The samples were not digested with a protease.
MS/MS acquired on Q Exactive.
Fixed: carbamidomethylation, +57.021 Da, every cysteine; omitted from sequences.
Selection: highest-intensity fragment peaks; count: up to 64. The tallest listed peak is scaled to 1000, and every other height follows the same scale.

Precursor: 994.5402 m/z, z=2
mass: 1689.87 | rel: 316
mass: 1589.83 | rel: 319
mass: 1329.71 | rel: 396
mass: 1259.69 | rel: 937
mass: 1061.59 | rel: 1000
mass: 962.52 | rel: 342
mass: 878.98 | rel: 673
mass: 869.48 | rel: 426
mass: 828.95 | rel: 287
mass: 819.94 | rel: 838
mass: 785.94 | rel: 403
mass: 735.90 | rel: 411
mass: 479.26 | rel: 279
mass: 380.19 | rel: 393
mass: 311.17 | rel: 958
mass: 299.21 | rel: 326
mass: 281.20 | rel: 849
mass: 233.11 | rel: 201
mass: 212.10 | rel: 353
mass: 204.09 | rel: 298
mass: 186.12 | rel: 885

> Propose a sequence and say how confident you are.
  GKLTGMAFRVPTPNVSVVD 0.99

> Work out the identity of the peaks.
186.12 = b2 | 212.10 = PN internal | 233.11 = y2 | 281.20 = b3-H2O | 299.21 = b3 | 311.17 = PNV internal | 735.90 = b14++ | 819.94 = b16-H2O++ | 828.95 = b16++ | 869.48 = b17-H2O++ | 962.52 = b9 | 1061.59 = b10 | 1259.69 = b12 | 1329.71 = y12 | 1689.87 = y16